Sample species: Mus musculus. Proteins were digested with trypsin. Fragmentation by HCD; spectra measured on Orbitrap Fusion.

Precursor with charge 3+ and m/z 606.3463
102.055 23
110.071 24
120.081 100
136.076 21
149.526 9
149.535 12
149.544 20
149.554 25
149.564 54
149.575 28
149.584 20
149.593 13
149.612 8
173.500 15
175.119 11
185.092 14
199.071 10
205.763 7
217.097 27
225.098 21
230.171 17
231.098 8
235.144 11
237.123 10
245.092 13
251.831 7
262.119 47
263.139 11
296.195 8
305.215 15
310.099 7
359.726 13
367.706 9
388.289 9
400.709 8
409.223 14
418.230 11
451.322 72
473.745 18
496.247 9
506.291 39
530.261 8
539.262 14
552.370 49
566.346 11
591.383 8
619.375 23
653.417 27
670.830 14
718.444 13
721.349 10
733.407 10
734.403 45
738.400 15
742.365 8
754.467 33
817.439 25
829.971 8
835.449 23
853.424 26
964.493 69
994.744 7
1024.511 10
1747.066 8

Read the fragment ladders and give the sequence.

Since the precursor at m/z 606.3463 has charge 3+, its neutral mass is 1816.017 Da.

Starting from water plus a proton (19.018), the y series reads from the C-terminus:
y1 451.322: +432.304 = K(+304.21)
y2 552.370: +101.048 = T
y3 653.417: +101.047 = T
y4 754.467: +101.050 = T
What remains between the final y ion and the whole peptide (MH+)? 1062.56 = residues not identified by this step

The b ladder begins at 1.007 (a proton) and is read from the N-terminus:
b2 506.291: +505.284 = a mass that would fit N + S, after taking off the terminal +304.21
b3 619.375: +113.084 = L/I
b4 734.403: +115.028 = D
b5 835.449: +101.046 = T
b6 964.493: +129.044 = E

Joining the ladders at b 964.493 and y 754.467: 99.07 = V

These singly charged ions give only part of the sequence: [505.284]LDTEVTTTK[+304.2071]. Each L may be isoleucine.

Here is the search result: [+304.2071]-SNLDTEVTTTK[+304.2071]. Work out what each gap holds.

[+304.2071]-SN accounts for the 505.284 gap (calc. 505.282).
Calculated mass 1816.008 Da; observed 1816.017 Da.

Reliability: 0.99
Ions assigned:
451.32: y1
964.49: b6
552.37: y2
734.40: b4
506.29: b2
754.47: y4
653.42: y3
817.44: b5-H2O
619.38: b3
102.06: immonium E
835.45: b5
305.22: tag ion
591.38: a3